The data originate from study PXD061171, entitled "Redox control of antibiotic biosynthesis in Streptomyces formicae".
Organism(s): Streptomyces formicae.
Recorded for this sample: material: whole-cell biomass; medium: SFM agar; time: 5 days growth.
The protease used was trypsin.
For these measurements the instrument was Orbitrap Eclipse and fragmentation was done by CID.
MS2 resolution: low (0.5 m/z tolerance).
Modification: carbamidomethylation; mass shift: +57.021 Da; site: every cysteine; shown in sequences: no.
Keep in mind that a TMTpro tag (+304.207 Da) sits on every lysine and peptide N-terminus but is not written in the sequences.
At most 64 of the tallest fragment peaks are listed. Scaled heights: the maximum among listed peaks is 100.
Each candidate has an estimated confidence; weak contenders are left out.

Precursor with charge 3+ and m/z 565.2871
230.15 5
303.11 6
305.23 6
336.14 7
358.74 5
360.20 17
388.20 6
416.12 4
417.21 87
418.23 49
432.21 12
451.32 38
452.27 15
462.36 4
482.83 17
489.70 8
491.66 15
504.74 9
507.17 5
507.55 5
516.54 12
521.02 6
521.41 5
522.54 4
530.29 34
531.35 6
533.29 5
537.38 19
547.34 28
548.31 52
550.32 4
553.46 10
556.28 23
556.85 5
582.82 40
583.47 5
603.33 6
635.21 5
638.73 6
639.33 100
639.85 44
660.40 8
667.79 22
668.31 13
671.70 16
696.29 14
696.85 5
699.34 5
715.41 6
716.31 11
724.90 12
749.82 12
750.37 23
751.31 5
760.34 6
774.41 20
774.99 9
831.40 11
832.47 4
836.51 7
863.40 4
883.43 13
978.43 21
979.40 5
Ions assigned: {"303.11": "y(3)+", "360.20": "y(4)+", "417.21": "y(5)+", "530.29": "y(6)+", "716.31": "y(7)+", "358.74": "y(7)++", "831.40": "y(8)+", "416.12": "y(8)++", "548.31": "b(3)+", "750.37": "b(5)+", "863.40": "b(6)+", "432.21": "b(6)++", "978.43": "b(7)+", "489.70": "b(7)++", "582.82": "b(8)++", "639.33": "b(9)++", "667.79": "b(10)++", "696.29": "b(11)++", "724.90": "b(12)++", "760.34": "b(13)++", "699.34": "y(7)-NH3+", "531.35": "y(6)+ isotope", "751.31": "b(5)+ isotope", "832.47": "y(8)+ isotope", "979.40": "b(7)+ isotope"}
ID: DAGSDLDWLGGGAR [secure, 99%]
Calculated monoisotopic mass: 1692.8392 Da
Error: +0.2 ppm
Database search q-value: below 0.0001
Source protein: Methionine ABC transporter ATP-binding protein (KY5_3561, A0A291QA56)
Residues: 246-259
Neutral mass: 1692.839 Da